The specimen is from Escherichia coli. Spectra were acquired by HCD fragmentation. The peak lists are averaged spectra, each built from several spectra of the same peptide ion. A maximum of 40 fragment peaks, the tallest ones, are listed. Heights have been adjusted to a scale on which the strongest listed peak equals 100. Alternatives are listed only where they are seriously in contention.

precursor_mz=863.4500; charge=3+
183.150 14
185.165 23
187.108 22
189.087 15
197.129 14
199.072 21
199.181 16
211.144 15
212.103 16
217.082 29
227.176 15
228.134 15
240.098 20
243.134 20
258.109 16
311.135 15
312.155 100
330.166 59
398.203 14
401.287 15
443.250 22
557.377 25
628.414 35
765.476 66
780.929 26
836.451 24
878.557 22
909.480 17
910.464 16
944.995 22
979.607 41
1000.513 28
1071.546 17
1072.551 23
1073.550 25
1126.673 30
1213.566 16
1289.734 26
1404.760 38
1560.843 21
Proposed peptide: DTLLEQAEQGVDYFTIHAGVLLR (99%)
Mods: none
Formula: C116H182N30O37
Calculated mass: 2587.3282 Da
Bonds covered: 15 of 22
From protein: Phosphomethylpyrimidine synthase (thiC, P30136)
Location: 317-339
Organism: Escherichia coli
Ion assignments: 312.155 b3-18, 765.476 y7, 330.166 b3, 979.607 y9, 1404.760 y12, 628.414 y6, 1126.673 y10, 217.082 b2, 1000.513 y18-17^2+, 1289.734 y11, 780.929 y14^2+, 557.377 y5, 1073.550 y19^2+, 836.451 y15-17^2+, 944.995 y17^2+, 878.557 y8, 443.250 b4, 199.072 b2-18, 1560.843 y14, 240.098 EQ-18 internal, 243.134 LE internal, 909.480 y16^2+, 258.109 EQ internal, 199.181 LL-28 internal, 401.287 y3, 228.134 AGV internal, 311.135 YF internal, 227.176 LL internal, 189.087 a2